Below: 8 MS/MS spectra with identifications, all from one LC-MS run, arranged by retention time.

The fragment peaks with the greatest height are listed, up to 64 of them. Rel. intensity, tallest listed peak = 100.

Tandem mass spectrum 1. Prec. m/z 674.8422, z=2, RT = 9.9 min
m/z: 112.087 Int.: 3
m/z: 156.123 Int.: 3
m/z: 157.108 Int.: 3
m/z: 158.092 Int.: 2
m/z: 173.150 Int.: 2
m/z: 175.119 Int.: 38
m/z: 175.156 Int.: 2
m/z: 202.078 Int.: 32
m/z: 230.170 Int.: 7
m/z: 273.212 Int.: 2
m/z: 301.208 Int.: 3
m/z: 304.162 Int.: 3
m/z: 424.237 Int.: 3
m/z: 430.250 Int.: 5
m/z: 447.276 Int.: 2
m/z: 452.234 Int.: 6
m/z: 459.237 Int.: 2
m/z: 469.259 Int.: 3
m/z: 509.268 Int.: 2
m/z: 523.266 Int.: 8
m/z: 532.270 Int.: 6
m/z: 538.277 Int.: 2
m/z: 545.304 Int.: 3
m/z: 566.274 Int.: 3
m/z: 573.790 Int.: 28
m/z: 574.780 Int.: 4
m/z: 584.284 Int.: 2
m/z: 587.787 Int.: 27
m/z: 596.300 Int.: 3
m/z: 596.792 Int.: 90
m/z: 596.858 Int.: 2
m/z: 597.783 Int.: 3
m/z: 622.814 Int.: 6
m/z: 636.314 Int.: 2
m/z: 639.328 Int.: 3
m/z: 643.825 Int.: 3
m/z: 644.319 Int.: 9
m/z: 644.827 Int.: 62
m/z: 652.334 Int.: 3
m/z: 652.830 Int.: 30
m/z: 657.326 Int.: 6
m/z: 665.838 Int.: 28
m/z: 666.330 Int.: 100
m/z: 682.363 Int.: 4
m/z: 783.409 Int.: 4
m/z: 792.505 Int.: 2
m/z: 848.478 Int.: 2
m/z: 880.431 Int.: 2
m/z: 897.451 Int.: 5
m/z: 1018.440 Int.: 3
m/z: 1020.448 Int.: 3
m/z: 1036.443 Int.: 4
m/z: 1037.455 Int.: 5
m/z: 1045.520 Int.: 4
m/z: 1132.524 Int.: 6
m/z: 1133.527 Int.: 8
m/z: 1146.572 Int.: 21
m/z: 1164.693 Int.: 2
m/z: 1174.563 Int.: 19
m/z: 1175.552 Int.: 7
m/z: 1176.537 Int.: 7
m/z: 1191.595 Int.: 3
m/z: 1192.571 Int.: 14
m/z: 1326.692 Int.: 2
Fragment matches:
- R-NH3 immonium, 112.087
- y1-H2O, 157.108
- y1-NH3, 158.092
- y1, 175.119
- tag ion, 230.170
- a1, 273.212
- b1, 301.208
- y2, 304.162
- a2, 424.237
- b2, 452.234
- b6(2+), 459.237
- b7(2+), 523.266
- a3, 538.277
- y4, 545.304
- b3, 566.274
- b8(2+), 587.787
- precursor-H2O(2+), 665.838
- precursor-NH3(2+), 666.330
- y5, 682.363
- y6, 783.409
- y7-NH3, 880.431
- y7, 897.451
- b7, 1045.520
- a8, 1146.572
- b8, 1174.563
Match: (tmt)-AENTHLQER with a sodium ion in place of a proton (+21.982 Da) (unlocalised)
Estimated probability: 90%
Observed mass: 1347.670 Da

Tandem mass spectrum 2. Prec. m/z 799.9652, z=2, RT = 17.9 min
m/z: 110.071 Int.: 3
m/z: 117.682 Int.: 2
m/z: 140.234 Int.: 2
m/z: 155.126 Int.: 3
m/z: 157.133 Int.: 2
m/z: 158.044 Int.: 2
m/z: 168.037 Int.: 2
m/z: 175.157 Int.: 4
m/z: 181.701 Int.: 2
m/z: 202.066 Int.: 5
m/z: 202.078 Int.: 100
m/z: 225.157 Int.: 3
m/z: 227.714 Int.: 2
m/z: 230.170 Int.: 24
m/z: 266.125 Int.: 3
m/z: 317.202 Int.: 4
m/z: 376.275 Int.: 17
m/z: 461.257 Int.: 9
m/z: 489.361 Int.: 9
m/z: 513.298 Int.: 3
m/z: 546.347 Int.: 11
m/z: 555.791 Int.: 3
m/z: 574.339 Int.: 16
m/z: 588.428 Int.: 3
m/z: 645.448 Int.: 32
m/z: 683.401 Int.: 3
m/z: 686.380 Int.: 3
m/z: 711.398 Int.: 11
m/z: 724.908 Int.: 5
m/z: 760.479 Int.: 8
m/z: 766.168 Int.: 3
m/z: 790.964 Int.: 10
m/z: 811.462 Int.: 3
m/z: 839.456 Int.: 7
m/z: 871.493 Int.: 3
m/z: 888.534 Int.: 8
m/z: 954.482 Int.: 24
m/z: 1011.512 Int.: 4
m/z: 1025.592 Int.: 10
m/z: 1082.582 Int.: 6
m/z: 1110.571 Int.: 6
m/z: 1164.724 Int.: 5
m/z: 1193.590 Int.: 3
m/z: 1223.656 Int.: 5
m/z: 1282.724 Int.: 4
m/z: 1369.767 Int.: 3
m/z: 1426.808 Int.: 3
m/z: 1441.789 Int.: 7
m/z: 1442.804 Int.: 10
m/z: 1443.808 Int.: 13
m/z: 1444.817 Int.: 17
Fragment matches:
- H immonium, 110.071
- tag ion, 230.170
- internal HQ, 266.125
- b1, 317.202
- y1, 376.275
- b3, 461.257
- y2, 489.361
- y7(2+), 513.298
- a4, 546.347
- b9(2+), 555.791
- b4, 574.339
- y3, 588.428
- y4, 645.448
- a5, 683.401
- b5, 711.398
- y5, 760.479
- precursor-H2O(2+), 790.964
- a6, 811.462
- b6, 839.456
- y6, 888.534
- b7, 954.482
- b8, 1011.512
- y7, 1025.592
- a9, 1082.582
- b9, 1110.571
- b10, 1223.656
- y10, 1282.724
Match: (tmt)-SSGIHQDGVIK(tmt)
Estimated probability: 99%
Share of listed intensity explained: 55%
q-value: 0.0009
Observed mass: 1597.916 Da

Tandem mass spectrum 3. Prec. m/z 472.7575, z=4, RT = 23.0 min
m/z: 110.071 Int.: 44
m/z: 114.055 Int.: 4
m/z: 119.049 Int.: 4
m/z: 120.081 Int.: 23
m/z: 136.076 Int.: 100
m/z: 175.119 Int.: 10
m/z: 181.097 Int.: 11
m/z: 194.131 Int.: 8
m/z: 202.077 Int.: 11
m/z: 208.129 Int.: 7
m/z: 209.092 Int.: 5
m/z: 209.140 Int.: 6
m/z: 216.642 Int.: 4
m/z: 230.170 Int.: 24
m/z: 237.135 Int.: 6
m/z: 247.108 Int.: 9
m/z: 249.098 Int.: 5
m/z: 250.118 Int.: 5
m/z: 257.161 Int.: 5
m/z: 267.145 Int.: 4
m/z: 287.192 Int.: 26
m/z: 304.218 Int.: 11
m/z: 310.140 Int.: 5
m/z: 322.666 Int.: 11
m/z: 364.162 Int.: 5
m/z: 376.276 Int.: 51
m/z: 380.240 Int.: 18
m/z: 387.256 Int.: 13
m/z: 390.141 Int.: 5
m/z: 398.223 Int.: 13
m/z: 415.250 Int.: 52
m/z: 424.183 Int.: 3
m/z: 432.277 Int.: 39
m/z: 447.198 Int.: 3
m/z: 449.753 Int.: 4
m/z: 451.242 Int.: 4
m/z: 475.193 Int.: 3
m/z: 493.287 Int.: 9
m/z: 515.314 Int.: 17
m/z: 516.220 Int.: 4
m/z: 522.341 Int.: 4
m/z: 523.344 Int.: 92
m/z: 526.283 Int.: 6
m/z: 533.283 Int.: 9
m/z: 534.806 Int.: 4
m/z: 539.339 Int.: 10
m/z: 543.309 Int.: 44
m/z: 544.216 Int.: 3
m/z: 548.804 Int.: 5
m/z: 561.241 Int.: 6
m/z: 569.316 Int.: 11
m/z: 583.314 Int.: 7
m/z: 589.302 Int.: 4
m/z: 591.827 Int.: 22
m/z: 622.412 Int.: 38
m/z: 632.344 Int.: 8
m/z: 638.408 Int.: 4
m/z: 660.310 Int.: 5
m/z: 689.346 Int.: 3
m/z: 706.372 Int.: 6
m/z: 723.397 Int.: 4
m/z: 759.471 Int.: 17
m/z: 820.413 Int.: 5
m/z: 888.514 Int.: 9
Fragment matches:
- H immonium, 110.071
- F immonium, 120.081
- Y immonium, 136.076
- internal T(-h2o)P, 181.097
- internal HV-CO, 209.140
- tag ion, 230.170
- internal HV, 237.135
- b1, 287.192
- internal T(-h2o)PE, 310.140
- internal PEH, 364.162
- y1, 376.276
- y4(2+), 380.240
- a2, 387.256
- b2-NH3, 398.223
- b2, 415.250
- internal NT(-h2o)PE, 424.183
- internal T(-h2o)PEH, 447.198
- y6(2+), 493.287
- a3, 515.314
- y2, 523.344
- b3-NH3, 526.283
- y7(2+), 534.806
- b3, 543.309
- y8-NH3(2+), 583.314
- y8(2+), 591.827
- y3, 622.412
- b4-NH3, 689.346
- b4, 706.372
- y4, 759.471
- b5, 820.413
- y5, 888.514
Match: (tmt)-GQQYNT(-h2o)PEHVFK(tmt)
Estimated probability: 90%
Share of listed intensity explained: 74%
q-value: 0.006
Observed mass: 1887.001 Da

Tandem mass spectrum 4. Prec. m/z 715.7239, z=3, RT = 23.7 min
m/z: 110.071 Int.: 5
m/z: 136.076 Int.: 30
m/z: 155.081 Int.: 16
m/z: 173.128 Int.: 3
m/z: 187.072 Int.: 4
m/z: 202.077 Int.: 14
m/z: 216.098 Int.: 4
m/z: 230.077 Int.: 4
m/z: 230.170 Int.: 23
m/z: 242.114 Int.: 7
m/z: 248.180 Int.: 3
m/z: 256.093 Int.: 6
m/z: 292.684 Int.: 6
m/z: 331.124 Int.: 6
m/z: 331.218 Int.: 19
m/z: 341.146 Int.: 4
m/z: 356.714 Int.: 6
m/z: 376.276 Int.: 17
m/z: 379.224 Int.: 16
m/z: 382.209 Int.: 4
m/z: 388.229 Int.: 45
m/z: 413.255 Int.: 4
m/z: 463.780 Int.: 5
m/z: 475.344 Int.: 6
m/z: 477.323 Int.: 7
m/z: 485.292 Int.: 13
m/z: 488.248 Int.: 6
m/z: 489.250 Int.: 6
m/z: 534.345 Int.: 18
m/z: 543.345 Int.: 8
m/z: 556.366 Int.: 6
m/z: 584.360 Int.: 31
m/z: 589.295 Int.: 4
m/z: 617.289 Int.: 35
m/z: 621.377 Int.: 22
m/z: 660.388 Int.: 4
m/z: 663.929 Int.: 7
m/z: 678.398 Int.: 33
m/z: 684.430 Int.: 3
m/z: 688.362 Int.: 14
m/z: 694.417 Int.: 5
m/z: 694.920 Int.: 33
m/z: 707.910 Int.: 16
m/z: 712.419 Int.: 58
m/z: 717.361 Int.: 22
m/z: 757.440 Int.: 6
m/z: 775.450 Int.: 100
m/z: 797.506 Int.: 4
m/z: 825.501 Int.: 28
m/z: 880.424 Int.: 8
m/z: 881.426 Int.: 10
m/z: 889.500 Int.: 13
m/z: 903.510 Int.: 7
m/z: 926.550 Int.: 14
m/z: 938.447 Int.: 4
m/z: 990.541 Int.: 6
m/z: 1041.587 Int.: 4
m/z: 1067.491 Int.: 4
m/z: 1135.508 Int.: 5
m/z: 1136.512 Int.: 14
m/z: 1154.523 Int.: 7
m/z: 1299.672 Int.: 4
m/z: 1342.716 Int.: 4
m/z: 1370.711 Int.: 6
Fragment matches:
- internal PG, 155.081
- internal SGA, 216.098
- internal N(deam)N, 230.077
- tag ion, 230.170
- internal PGS, 242.114
- internal TN(deam)N, 331.124
- b1, 331.218
- y1, 376.276
- y6-H2O(2+), 379.224
- internal PGVQ, 382.209
- y6(2+), 388.229
- y2, 477.323
- b3, 485.292
- y3, 534.345
- a4, 556.366
- b4, 584.360
- y4, 621.377
- y5-H2O, 660.388
- y5, 678.398
- b5, 712.419
- y6-H2O, 757.440
- y6, 775.450
- a6, 797.506
- b6, 825.501
- y8, 903.510
- b7, 926.550
- y9, 990.541
- b8, 1041.587
- b11, 1299.672
- a12, 1342.716
- b12, 1370.711
Match: (tmt)-TPGVQITN(deam)NSGAPGSGTK(tmt)
Estimated probability: 85%
Lower-ranked matches: (tmt)-TPGVQITNN(deam)SGAPGSGTK(tmt) (prob. 15%)
Positional isomers that this scan does not fully resolve.
Share of listed intensity explained: 62%
Observed mass: 2144.150 Da

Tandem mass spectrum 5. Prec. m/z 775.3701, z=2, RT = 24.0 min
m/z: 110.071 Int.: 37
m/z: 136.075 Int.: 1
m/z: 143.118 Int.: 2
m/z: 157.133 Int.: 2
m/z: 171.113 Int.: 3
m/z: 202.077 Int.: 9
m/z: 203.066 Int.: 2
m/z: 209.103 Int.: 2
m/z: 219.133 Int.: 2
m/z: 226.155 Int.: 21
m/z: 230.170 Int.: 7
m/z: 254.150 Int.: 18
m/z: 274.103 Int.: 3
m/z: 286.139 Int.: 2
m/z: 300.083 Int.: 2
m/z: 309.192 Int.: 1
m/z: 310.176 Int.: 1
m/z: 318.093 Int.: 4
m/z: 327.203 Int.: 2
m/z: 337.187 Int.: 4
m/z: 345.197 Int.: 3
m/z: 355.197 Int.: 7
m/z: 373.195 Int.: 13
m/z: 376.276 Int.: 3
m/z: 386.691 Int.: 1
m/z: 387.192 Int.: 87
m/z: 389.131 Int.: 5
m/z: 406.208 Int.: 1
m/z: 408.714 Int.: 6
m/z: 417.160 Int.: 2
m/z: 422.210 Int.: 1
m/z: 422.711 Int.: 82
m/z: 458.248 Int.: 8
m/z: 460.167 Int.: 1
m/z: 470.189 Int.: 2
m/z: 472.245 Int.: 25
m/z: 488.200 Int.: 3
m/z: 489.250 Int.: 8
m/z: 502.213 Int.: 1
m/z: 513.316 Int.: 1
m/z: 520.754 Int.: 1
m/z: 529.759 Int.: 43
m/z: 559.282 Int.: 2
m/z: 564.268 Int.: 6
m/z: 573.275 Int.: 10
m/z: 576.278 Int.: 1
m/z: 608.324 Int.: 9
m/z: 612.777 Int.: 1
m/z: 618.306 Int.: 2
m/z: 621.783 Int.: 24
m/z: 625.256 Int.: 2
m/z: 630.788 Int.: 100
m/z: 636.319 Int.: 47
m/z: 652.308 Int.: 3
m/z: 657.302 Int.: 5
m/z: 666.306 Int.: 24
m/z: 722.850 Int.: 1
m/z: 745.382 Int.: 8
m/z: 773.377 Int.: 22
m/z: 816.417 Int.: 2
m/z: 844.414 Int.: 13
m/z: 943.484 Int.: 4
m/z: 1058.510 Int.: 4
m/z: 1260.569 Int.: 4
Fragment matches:
- H immonium, 110.071
- internal AV-CO, 143.118
- internal AV, 171.113
- internal DS, 203.066
- internal HA, 209.103
- y2, 219.133
- tag ion, 230.170
- internal SDA, 274.103
- internal AVD, 286.139
- internal DSD-H2O, 300.083
- internal DSD, 318.093
- b1, 345.197
- internal DSDA, 389.131
- internal VDSD, 417.160
- b6(2+), 422.711
- b7(2+), 472.245
- b3, 489.250
- b8-H2O(2+), 520.754
- b8(2+), 529.759
- b9-H2O(2+), 564.268
- b9(2+), 573.275
- a4, 608.324
- b4-H2O, 618.306
- b10-H2O(2+), 621.783
- b10(2+), 630.788
- b4, 636.319
- b11-H2O(2+), 657.302
- b11(2+), 666.306
- b12(2+), 722.850
- a5, 745.382
- b5, 773.377
- a6, 816.417
- b6, 844.414
- b7, 943.484
- b8, 1058.510
- b10, 1260.569
Match: (tmt)-DGSFHAVDSDALS
Estimated probability: 99%
Share of listed intensity explained: 71%
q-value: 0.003
Observed mass: 1548.726 Da

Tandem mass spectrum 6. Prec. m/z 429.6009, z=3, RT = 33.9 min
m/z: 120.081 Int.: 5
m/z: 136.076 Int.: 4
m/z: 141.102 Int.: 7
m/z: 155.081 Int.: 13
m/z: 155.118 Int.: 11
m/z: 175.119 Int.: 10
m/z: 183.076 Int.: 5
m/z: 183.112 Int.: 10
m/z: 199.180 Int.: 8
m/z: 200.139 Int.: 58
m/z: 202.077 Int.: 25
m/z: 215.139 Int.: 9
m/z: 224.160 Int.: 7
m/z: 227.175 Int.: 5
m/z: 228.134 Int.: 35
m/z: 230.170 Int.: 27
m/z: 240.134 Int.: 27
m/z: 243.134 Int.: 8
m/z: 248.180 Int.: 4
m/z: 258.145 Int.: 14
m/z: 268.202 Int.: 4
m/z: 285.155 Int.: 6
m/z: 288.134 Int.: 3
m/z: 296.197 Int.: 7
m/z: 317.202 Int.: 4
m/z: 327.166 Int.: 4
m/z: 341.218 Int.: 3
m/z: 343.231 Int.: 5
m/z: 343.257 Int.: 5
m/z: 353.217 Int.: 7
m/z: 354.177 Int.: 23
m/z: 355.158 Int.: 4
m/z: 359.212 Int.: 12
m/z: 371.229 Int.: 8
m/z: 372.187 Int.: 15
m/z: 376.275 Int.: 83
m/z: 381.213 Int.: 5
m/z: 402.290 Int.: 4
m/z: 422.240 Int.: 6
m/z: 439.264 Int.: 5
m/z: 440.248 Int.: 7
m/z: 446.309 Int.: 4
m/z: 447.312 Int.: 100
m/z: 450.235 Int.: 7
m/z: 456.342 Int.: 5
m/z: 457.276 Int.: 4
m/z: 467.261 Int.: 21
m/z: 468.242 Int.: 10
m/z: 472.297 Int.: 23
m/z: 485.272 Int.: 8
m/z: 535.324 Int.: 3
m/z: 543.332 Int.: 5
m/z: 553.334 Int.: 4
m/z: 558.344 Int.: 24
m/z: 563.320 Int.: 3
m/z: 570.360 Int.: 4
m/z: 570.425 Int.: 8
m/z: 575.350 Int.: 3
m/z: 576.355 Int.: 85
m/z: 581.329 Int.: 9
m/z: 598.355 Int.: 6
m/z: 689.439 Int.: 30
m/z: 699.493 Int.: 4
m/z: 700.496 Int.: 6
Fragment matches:
- internal LI-CO, 199.180
- a2, 200.139
- internal IE-CO, 215.139
- y2(2+), 224.160
- internal LI, 227.175
- b2, 228.134
- tag ion, 230.170
- internal IGS-H2O, 240.134
- internal IE, 243.134
- internal IGS, 258.145
- b3, 285.155
- b4-H2O, 354.177
- b4-NH3, 355.158
- internal IGSL, 371.229
- b4, 372.187
- y1, 376.275
- y2, 447.312
- a5, 457.276
- b5-H2O, 467.261
- b5-NH3, 468.242
- b5, 485.272
- y3-H2O, 558.344
- a6, 570.360
- y3, 576.355
- b6-NH3, 581.329
- b6, 598.355
- y4, 689.439
Match: NIGSLIIEAK(tmt)
Estimated probability: 99%
Share of listed intensity explained: 72%
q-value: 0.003
Observed mass: 1285.781 Da

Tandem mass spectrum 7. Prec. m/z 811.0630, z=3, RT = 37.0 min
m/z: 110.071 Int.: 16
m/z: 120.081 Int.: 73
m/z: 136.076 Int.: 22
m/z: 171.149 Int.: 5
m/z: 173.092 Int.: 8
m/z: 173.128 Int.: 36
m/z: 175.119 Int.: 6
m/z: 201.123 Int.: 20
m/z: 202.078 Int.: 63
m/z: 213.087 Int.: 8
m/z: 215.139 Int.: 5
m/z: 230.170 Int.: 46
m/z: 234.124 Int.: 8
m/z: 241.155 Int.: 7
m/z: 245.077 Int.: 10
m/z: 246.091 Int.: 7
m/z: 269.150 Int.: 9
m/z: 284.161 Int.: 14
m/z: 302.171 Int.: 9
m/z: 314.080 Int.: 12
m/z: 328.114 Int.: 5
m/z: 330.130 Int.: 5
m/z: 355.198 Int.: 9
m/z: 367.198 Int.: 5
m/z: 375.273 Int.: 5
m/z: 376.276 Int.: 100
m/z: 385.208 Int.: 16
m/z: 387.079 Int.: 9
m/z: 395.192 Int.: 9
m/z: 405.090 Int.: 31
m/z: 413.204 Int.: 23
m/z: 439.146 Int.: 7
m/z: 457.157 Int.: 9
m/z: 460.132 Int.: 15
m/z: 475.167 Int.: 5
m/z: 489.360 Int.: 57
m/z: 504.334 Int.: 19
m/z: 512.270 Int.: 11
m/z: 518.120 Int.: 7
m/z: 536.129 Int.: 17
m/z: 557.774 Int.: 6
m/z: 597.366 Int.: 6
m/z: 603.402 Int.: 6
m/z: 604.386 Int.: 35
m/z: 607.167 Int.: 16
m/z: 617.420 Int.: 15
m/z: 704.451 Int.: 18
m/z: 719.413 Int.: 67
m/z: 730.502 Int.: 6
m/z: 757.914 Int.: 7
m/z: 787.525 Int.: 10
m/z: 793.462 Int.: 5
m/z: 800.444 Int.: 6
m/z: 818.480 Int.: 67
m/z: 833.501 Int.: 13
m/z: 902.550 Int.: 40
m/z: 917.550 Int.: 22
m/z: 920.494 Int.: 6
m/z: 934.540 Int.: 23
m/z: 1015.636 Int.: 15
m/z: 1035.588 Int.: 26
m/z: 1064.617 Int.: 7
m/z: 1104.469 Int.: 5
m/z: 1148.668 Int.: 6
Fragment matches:
- F immonium, 120.081
- internal TA, 173.092
- a2, 173.128
- b2, 201.123
- internal IT, 215.139
- tag ion, 230.170
- internal DE, 245.077
- internal MN, 246.091
- b3-H2O, 284.161
- b3, 302.171
- internal VDD, 330.130
- b4-H2O, 355.198
- y1, 376.276
- y2, 489.360
- y3, 604.386
- y4, 719.413
- y5, 818.480
- y6, 917.550
- y7, 1064.617
- b11-H2O, 1104.469
Match: SITATSESTDEMNFVVDDIK(tmt)
Estimated probability: 90%
Share of listed intensity explained: 51%
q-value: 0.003
Observed mass: 2430.167 Da

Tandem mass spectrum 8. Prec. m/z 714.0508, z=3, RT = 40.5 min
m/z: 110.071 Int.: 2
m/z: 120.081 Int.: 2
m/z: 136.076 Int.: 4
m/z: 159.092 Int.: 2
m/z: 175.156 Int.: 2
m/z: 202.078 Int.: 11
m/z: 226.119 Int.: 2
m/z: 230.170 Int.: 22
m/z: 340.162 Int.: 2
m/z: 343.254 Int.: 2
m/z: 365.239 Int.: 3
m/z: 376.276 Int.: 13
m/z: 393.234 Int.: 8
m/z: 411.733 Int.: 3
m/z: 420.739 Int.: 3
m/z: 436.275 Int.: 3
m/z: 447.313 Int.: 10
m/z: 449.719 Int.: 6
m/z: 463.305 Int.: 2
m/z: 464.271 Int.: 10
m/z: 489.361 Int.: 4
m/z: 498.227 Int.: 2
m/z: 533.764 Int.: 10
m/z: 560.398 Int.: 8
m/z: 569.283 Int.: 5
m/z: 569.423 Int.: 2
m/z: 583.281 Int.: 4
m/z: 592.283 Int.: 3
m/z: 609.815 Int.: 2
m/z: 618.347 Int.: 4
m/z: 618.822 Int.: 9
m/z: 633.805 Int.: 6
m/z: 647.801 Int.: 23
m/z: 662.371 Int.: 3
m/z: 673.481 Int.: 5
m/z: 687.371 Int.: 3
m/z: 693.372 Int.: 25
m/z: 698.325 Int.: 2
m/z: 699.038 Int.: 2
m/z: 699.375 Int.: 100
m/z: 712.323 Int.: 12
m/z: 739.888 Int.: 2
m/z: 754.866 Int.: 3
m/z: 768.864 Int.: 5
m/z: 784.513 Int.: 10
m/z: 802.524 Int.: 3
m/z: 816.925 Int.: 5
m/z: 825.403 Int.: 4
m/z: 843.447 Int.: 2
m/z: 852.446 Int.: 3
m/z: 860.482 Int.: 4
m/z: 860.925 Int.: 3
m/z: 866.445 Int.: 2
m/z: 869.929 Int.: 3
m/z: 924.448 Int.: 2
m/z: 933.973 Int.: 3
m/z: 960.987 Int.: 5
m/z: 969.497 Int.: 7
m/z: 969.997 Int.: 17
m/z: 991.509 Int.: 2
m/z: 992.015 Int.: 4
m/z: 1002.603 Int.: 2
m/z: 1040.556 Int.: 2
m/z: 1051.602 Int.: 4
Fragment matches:
- Y immonium, 136.076
- tag ion, 230.170
- internal PQN, 340.162
- a1, 365.239
- y1, 376.276
- b1, 393.234
- y5-H2O(2+), 411.733
- y5(2+), 420.739
- a2, 436.275
- y2, 447.313
- b2, 464.271
- y3, 560.398
- y9-NH3(2+), 618.822
- b4, 662.371
- y4, 673.481
- y11(2+), 739.888
- y7, 1040.556
Match: (tmt)-YAPTPQNVAEEIIAK(tmt) and a calcium ion in place of two protons (+37.947 Da), position not fixed by the fragments
Estimated probability: 90%
Observed mass: 2139.131 Da

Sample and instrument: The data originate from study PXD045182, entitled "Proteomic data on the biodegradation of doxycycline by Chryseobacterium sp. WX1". Biological source: Chryseobacterium sp. P567. A doxycycline-degrading bacterium, Chryseobacterium sp. WX1, was studied to understand the molecular basis of doxycycline degradation. Cells were grown in triplicate in degradation medium with or without doxycycline (50 mg/L) for 24 h, and proteomes were compared by TMT-labelled quantitative proteomics, with the pooled TMT sample fractionated into 14 runs. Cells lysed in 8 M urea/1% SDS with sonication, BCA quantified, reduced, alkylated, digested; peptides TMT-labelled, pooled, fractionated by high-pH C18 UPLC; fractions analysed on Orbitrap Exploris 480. Digestion of the proteins employed trypsin. Recorded with HCD fragmentation (instrument: Orbitrap Exploris 480).